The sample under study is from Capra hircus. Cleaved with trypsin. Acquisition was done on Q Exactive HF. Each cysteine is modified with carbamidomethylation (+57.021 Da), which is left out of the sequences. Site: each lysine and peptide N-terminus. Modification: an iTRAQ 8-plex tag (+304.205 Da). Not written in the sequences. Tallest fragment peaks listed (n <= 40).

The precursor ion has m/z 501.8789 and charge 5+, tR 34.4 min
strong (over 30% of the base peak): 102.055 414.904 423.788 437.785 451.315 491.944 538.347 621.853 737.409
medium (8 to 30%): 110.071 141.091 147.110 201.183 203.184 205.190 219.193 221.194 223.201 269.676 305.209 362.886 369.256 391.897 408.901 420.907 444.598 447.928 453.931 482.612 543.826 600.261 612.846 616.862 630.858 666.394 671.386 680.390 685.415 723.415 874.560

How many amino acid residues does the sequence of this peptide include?
The peptide has 14 residues.

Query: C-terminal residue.
It is lysine (K).

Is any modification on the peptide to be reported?
None.

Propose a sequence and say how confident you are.
1. KHPDSSVNFAEFSK (prob. 0.99)

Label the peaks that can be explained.
737.409: b(8)²⁺; 437.785: b(2)²⁺; 491.944: b(8)³⁺; 538.347: y(2); 451.315: y(1); 102.055: imm(E); 621.853: b(6)-H2O²⁺; 543.826: b(4)²⁺; 369.256: b(1)²⁺; 420.907: b(6)³⁺; 680.390: b(7)²⁺; 362.886: b(4)³⁺; 630.858: b(6)²⁺; 685.415: y(3); 671.386: b(7)-H2O²⁺; 874.560: b(2); 110.071: imm(H); 600.261: internal PDSSVN; 305.209: intact tag; 453.931: b(7)³⁺; 391.897: b(5)³⁺; 269.676: y(2)²⁺

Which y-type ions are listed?
y1, y2 and y3.

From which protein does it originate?
High mobility group protein B2 (HMGB2, A0A452E6V0), residues 30 to 43 (shared; other genes: 6).

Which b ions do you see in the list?
b1, b2, b4, b5, b6, b7 and b8.